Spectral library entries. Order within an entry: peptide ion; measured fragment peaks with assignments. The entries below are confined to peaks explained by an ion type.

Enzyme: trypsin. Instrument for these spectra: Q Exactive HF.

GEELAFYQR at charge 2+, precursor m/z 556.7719
926.478 21% [y7]; 797.426 36% [y6]; 684.344 98% [y5]; 613.309 67% [y4];
466.241 34% [y3]; 449.214 14% [y3-NH3]; 316.113 25% [b3]; 303.178 16% [y2];
292.128 11% [int. YQ]; 286.151 28% [y2-NH3]; 259.093 16% [int. EE]; 243.133 21% [int. EL];
241.082 22% [int. EE-H2O]; 225.123 8% [int. EL-H2O]; 215.139 37% [int. EL-CO]; 187.071 100% [b2];
185.129 13% [int. LA]; 175.119 77% [y1]; 159.076 84% [a2]; 158.093 16% [y1-NH3];
157.133 9% [int. LA-CO]; 136.076 65% [imm. Y]; 120.081 77% [imm. F]
Match probability: 99%

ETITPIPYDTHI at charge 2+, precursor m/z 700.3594
955.491 19% [y8]; 745.352 100% [y6]; 727.338 16% [y6-H2O]; 614.257 30% [int. PYDTH];
485.235 17% [y4]; 477.199 9% [int. PYDT]; 427.224 28% [b4-H2O]; 376.151 22% [int. PYD];
370.208 31% [y3]; 344.184 8% [b3]; 326.172 26% [b3-H2O]; 316.185 10% [a3];
269.161 62% [y2]; 231.098 27% [b2]; 213.087 70% [b2-H2O]; 203.103 18% [a2];
136.076 27% [imm. Y]
Match probability: 99%